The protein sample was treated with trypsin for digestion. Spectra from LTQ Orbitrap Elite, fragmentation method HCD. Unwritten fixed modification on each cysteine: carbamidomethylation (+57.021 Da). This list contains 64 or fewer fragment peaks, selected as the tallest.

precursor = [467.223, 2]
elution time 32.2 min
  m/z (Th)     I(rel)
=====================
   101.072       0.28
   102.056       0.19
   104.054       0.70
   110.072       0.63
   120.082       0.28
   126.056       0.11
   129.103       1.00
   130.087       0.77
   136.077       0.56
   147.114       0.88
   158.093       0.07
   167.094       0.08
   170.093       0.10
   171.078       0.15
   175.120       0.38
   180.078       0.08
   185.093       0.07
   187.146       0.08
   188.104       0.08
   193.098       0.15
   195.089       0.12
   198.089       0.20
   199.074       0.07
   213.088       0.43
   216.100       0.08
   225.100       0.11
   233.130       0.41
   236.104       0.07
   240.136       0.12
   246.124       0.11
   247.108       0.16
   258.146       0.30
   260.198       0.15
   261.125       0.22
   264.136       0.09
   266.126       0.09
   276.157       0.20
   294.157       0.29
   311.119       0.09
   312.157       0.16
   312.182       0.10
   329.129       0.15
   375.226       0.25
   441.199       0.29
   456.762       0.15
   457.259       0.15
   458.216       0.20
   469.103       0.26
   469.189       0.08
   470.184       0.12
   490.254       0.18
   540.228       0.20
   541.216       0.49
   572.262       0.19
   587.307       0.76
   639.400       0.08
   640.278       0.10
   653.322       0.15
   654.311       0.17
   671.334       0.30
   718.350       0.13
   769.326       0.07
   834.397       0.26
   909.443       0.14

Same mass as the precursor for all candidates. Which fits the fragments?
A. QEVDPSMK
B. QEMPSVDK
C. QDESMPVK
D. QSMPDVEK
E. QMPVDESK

D fits best.

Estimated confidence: 0.99
Interpreted peaks: 147.114: y1; 276.157: y2; 375.226: y3; 490.254: y4; 587.307: y5; 294.157: y5^2+; 718.350: y6; 216.100: b2; 129.103: y1-H2O; 130.087: y1-NH3; 258.146: y2-H2O; 198.089: b2-H2O; 199.074: b2-NH3; 329.129: b3-H2O; 541.216: b5-H2O; 640.278: b6-H2O; 769.326: b7-H2O; 101.072: a1; 188.104: a2; 458.216: precursor-H2O^2+; 185.093: int(PD-CO); 213.088: int(PD); 312.157: int(PDV); 441.199: int(PDVE); 102.056: immonium E; 104.054: immonium M